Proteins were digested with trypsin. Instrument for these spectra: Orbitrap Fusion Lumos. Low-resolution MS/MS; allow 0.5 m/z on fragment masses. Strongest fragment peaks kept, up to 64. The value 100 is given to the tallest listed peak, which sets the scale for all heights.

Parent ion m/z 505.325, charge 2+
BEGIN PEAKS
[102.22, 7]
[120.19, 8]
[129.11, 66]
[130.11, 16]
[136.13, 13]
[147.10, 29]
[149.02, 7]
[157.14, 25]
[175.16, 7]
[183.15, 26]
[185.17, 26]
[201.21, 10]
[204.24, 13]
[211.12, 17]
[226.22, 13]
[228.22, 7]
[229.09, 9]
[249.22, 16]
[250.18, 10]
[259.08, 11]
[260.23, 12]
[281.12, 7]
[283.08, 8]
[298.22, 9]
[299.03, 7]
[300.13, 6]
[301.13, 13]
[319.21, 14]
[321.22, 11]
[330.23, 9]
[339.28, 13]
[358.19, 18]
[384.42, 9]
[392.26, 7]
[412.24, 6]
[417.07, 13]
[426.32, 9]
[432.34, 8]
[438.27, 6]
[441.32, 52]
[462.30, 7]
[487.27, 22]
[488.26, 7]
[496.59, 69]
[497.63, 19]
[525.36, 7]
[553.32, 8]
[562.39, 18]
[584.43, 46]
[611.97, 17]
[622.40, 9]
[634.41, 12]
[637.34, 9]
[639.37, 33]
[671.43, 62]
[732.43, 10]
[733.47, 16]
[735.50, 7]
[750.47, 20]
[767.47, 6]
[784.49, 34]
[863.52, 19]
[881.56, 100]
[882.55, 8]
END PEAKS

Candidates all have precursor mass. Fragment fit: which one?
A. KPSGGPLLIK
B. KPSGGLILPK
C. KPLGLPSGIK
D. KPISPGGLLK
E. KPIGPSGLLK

D

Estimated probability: 99%
Peak assignments: 147.10 is y1, 260.23 is y2, 487.27 is y5, 584.43 is y6, 671.43 is y7, 784.49 is y8, 881.56 is y9, 441.32 is y9^2, 226.22 is b2, 339.28 is b3, 426.32 is b4, 637.34 is b7, 750.47 is b8, 863.52 is b9, 129.11 is y1-H2O, 412.24 is y4-H2O, 767.47 is y8-NH3, 321.22 is b3-H2O, 562.39 is b6-H2O, 732.43 is b8-H2O, 733.47 is b8-NH3, 432.34 is b9^2 or y9-H2O^2, 496.59 is p-H2O^2, 488.26 is y5+i, 882.55 is y9+i